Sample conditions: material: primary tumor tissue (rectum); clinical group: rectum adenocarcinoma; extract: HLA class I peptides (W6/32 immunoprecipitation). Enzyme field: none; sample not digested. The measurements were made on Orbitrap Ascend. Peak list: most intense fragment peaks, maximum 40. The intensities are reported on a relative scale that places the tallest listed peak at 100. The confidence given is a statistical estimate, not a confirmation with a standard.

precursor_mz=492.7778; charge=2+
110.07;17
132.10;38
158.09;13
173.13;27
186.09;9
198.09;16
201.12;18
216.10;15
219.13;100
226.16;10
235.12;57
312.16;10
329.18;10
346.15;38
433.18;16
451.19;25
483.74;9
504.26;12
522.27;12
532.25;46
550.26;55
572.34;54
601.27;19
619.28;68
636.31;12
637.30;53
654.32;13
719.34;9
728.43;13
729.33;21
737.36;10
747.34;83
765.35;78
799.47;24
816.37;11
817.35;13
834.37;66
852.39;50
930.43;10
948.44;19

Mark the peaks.
y1+: 132.10
y2+: 219.13
y5+: 572.34
y7+: 728.43
y8+: 799.47
b2+: 186.09
y2-H2O+: 201.12
y3-H2O+: 329.18
a2+: 158.09

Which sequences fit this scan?
NAAGVPKQSL
ID confidence: 0.99
Likely co-fragmented peptide: HPESVSQSL, charge 2, m/z 492.24; its peaks: b2+ 235.12, b4+ 451.19, b5+ 550.26, b6+ 637.30, b7+ 765.35, b8+ 852.39